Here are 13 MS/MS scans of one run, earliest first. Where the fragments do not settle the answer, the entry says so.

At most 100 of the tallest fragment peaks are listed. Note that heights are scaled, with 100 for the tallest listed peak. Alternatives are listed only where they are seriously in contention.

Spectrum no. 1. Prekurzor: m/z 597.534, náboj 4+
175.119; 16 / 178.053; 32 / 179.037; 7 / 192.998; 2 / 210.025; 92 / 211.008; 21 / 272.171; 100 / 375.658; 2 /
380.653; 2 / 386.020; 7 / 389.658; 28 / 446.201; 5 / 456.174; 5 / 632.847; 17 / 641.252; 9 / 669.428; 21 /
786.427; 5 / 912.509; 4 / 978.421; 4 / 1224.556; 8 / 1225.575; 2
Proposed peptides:
  HTSDEAHIFVGVQTHPENDPR as its M+1 isotope: 90%
Order taken from the database: H1-A6, F9-D19
Fragment ions: 175.12 (y1); 272.17 (y2); 380.65 (b7-H2O^2); 389.66 (b7^2); 446.20 (b8^2); 456.17 (internal PEND); 641.25 (b6)

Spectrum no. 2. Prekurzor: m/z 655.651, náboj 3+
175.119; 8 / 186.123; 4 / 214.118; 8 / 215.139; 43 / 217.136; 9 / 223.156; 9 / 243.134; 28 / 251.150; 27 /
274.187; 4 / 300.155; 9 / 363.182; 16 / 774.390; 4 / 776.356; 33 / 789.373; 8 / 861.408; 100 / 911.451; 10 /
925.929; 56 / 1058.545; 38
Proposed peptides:
  IEGITELRDESDKDGMR as its M+1 isotope: 45%
  LEGITELRDESDKDGMR as its M+1 isotope: 45%
Fragment ions, taking the likeliest candidate: 175.12 (y1); 215.14 (a2); 243.13 (b2); 300.16 (b3); 363.18 (y3); 776.36 (y13^2); 861.41 (y15^2); 925.93 (y16^2)

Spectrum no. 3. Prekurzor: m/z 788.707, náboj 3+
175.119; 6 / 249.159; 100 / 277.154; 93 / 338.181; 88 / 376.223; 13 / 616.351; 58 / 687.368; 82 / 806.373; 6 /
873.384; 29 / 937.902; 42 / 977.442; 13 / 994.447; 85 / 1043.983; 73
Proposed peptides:
  YLVLENGYRYDGNPGQADYR as its M+1 isotope: 90%
Order taken from the database: Y1-L2, N6-D11, G12-N13, P14-D18
Fragment ions: 175.12 (y1); 249.16 (a2); 277.15 (b2); 338.18 (y2); 376.22 (b3); 806.37 (y7); 873.38 (y15^2); 937.90 (y16^2); 977.44 (y9); 994.45 (y17^2); 1043.98 (y18^2)

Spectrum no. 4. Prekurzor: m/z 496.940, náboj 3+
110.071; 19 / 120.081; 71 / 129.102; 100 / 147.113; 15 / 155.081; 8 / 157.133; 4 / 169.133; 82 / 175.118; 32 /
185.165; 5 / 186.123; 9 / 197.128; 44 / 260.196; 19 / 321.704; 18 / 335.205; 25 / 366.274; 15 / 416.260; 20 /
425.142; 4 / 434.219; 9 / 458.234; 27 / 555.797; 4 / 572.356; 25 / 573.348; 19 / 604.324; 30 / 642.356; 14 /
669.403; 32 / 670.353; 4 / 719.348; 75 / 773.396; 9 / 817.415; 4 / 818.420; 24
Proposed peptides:
  FKSPIPVDGIC[+57.0215]VR as its M+1 isotope: 99%
Order taken from the database: F1-I5, G9-I10, C11-V12
Fragment ions: 120.08 (imm. F); 169.13 (internal PV-CO); 175.12 (y1); 197.13 (internal PV); 335.21 (a3); 434.22 (y3); 458.23 (y8^2); 573.35 (b5); 604.32 (y5); 719.35 (y6); 818.42 (y7)

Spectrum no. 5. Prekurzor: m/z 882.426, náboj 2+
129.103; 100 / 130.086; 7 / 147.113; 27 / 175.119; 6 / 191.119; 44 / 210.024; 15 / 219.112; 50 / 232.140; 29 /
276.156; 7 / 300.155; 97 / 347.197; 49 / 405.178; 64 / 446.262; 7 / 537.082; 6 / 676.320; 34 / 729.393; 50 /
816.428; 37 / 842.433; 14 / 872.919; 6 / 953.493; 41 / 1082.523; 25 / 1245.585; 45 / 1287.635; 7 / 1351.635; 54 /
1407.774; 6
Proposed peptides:
  AFADIYEHSPWVAEK as its M+1 isotope: 99%
Order taken from the database: A1-F2, A3-D4, P10-W11
Fragment ions: 129.10 (y1-H2O); 130.09 (y1-NH3); 147.11 (y1); 191.12 (a2); 219.11 (b2); 276.16 (y2); 300.16 (internal ADI); 347.20 (y3); 405.18 (b4); 446.26 (y4); 729.39 (y6); 816.43 (y7); 872.92 (parent-H2O^2); 953.49 (y8); 1082.52 (y9); 1245.59 (y10)

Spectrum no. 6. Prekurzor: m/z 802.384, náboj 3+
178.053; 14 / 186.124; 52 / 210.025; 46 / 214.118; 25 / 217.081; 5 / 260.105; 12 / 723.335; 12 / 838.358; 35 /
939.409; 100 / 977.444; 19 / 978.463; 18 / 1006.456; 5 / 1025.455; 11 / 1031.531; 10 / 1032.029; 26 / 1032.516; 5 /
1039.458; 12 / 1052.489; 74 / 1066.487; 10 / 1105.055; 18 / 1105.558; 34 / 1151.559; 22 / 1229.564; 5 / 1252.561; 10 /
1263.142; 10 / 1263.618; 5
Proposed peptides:
  NVNKWYGDFQVLTDC[+57.0215]STEVK as its M+2 isotope: 80%
  NVNKWYGDFQVLTDC[+57.0215]TTDVK as its M+2 isotope: 10%
Fragment ions, taking the likeliest candidate: 186.12 (a2); 214.12 (b2); 217.08 (internal TD); 723.34 (y6); 838.36 (y7); 939.41 (y8); 977.44 (b8); 1052.49 (y9); 1151.56 (y10); 1252.56 (b10)

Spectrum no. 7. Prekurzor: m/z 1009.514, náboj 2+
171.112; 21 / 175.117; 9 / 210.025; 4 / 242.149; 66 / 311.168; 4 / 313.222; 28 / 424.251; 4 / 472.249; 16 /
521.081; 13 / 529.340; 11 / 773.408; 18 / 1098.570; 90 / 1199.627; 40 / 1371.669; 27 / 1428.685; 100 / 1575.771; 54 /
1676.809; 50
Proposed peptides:
  LGAVTFGGDTPLDEDLLQR as its M+1 isotope: 99%
Order taken from the database: L1-G2, G8-D9, P11-D13, E14-D15, L16-Q18
Fragment ions: 171.11 (b2); 175.12 (y1); 242.15 (b3); 424.25 (b5-H2O); 529.34 (y4); 773.41 (y6); 1098.57 (y9); 1199.63 (y10); 1371.67 (y12); 1428.69 (y13); 1575.77 (y14); 1676.81 (y15)

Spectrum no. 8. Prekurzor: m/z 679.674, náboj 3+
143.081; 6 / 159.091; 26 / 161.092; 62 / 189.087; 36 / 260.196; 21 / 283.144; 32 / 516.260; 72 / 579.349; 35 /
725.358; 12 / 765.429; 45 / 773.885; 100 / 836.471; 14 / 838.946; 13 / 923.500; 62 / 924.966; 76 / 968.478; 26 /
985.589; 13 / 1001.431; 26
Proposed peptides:
  TSGN[+0.9840]GRYTYLSAWGYVLK: 95%
Order taken from the database: G3-N4, G5-Y9, G14-V16, L17-K18
Fragment ions: 159.09 (imm. W); 161.09 (a2); 189.09 (b2); 260.20 (y2); 579.35 (y5); 765.43 (y6); 836.47 (y7); 838.95 (y14^2); 923.50 (y8); 924.97 (y16^2); 968.48 (y17^2); 1001.43 (b9)

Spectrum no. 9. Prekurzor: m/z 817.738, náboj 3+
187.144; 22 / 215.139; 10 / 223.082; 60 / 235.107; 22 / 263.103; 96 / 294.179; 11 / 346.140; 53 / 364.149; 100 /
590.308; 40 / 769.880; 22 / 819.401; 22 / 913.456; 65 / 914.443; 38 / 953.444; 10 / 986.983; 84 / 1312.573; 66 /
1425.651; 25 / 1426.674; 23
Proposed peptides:
  FDTLFSTVLINNMGKESEEFK as its M+2 isotope: 99%
Order taken from the database: F1-D2, S6-T7, N11-M13, G14-E19, F20-K21
Fragment ions: 187.14 (internal TL-CO); 215.14 (internal TL); 235.11 (a2); 263.10 (b2); 294.18 (y2); 346.14 (b3-H2O); 364.15 (b3); 769.88 (y13^2); 819.40 (y14^2); 913.46 (y16^2); 953.44 (y8); 986.98 (y17^2); 1312.57 (y11); 1425.65 (y12)

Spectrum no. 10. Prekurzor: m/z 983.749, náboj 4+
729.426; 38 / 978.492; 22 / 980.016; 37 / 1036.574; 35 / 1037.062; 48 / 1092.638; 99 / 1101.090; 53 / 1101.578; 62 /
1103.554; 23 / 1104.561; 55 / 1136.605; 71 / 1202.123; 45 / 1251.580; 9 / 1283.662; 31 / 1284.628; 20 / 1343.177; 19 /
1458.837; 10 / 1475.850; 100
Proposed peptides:
  FIYVTEQSPEGLYMAEIDTESALVVDDKQRLELK as its M+2 isotope: 60%
  something else: 40%
Fragment ions: 980.02 (y17^2); 1036.57 (y18^2); 1101.09 (y19^2); 1136.61 (y20^2); 1202.12 (y21^2); 1251.58 (b11); 1283.66 (y22^2)

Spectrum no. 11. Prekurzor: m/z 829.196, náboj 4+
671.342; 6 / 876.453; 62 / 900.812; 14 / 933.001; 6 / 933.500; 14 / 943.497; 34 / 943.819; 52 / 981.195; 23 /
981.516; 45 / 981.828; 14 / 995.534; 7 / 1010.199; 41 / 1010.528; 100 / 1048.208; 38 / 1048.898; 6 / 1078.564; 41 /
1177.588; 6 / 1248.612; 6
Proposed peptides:
  AVISLEDVDTIYKIPGVLHAQGLDDFVVER as its M+2 isotope: 65%
  something else: 35%
Fragment ions: 876.45 (y16^2); 933.00 (y17^2); 933.50 (y17^2+i); 943.50 (y25^3); 981.20 (y26^3); 1010.20 (y27^3); 1010.53 (y27^3+i); 1078.56 (y19^2); 1177.59 (y10); 1248.61 (y11)

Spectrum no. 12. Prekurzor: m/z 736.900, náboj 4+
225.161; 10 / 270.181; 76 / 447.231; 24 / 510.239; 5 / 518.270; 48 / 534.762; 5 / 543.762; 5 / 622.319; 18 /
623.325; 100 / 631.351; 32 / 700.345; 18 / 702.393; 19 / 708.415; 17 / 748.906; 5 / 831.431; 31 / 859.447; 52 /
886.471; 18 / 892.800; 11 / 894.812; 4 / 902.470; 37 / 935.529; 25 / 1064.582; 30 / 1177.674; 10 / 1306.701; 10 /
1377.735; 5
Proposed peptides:
  GLVVPVLRN[+0.9840]AESMSLAEIENGIATFGKK: 80%
  GLVVPVLRNAESMSLAEIENGIATFGKK as its M+1 isotope: 10%
Fragment ions, taking the likeliest candidate: 270.18 (b3); 859.45 (y24^3); 935.53 (y9); 1064.58 (y10); 1306.70 (y12); 1377.74 (y13)

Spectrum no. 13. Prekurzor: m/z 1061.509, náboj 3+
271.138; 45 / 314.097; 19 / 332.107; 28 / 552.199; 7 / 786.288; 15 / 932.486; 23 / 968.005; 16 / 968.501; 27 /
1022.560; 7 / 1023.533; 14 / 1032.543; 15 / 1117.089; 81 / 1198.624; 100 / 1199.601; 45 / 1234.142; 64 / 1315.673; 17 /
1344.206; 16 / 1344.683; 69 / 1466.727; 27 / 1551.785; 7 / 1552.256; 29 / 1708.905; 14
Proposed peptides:
  DTDYGYAYGLQAGVIQDITDKASVELGYR as its M+1 isotope: 90%
Order taken from the database: D1-D3, Y4-G5, G9-Q11, G13-Q16, D17-D20, K21-R29
Fragment ions: 314.10 (b3-H2O); 332.11 (b3); 552.20 (b5); 786.29 (b7); 932.49 (y17^2); 968.01 (y18^2); 968.50 (y18^2+i); 1022.56 (y9); 1023.53 (y19-NH3^2); 1117.09 (y21^2); 1198.62 (y22^2); 1234.14 (y23^2); 1315.67 (y24^2); 1466.73 (y13)

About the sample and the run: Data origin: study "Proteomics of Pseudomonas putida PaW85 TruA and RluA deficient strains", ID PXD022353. Material from Pseudomonas putida KT2440 was analysed. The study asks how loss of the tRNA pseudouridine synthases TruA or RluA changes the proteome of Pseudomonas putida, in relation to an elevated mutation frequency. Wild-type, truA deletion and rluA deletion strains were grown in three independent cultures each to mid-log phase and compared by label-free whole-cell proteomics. The sample: strain: PaW85 (KT2440 isogenic); material: whole cells; genotype: truA deletion; medium: M9 glucose + casamino acids; time: mid-log phase. The sample was digested using trypsin. Mass spectrometer used: LTQ Orbitrap XL.